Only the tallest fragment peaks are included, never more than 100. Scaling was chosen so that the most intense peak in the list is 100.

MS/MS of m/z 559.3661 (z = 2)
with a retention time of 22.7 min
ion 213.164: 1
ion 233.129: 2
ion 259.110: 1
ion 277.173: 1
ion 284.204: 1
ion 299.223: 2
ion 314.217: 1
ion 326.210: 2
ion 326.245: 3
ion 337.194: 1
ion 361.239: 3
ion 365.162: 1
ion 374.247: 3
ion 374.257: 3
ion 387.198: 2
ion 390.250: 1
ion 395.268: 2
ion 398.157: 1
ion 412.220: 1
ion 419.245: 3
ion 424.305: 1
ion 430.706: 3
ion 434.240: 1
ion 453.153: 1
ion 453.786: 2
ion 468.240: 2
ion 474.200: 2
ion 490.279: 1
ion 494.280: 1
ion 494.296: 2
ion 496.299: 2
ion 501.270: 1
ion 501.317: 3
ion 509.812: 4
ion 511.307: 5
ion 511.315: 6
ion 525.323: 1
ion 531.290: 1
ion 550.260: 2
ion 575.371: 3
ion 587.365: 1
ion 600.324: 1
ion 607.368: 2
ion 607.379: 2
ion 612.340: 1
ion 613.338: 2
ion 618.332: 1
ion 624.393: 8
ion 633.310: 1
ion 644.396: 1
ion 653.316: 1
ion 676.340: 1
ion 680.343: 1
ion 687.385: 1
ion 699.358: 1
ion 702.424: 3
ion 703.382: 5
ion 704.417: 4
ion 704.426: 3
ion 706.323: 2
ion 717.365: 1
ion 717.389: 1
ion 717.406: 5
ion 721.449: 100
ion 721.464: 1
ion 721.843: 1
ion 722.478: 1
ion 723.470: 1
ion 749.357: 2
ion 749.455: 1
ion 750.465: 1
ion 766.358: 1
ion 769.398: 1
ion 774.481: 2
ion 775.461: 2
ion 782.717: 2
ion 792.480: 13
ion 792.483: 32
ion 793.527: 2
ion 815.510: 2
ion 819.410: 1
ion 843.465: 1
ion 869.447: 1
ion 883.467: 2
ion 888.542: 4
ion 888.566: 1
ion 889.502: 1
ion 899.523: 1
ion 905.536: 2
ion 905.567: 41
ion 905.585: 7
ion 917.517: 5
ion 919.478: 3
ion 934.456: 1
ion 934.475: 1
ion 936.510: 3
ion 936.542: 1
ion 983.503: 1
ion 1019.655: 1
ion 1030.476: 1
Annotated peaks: y3 +AKR = 374.25 | y4 +H = 511.31 | y5 +L = 624.39 | y6 +P = 721.45 | y7 +A = 792.48 | y8 +L = 905.57 | b3 +VIL = 326.25 | b8 = 815.51 | y4-NH3 = 494.28 | y5-NH3 = 607.37 | y6-NH3 = 704.42 | y7-NH3 = 775.46 | y8-NH3 = 888.54 | y9-NH3++ = 501.32 | internal-ILAP = 395.27
Interpretation: VILAPLHAKR
Confidence: firm, 99%
PTMs: none | Chemical formula: C52H92N16O11 | Calculated mass: 1116.7131 Da | Explained intensity: 56% | Cleavages seen: 7 of 9 | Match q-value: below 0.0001 | Source protein: DUF3467 domain-containing protein (D1631_16835, A0A3M7L7V4) | Taxon: Chryseobacterium nematophagum | Order not fixed by the main ion series: V1-I2, K9-R10

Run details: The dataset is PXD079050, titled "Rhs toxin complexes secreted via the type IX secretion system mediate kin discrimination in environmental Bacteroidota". The sample was obtained from Chryseobacterium nematophagum. The sample: material: culture supernatant (secreted proteins); genotype: wild type; time: overnight culture; extract: TCA precipitation. Protease: trypsin. MS/MS acquired on timsTOF HT.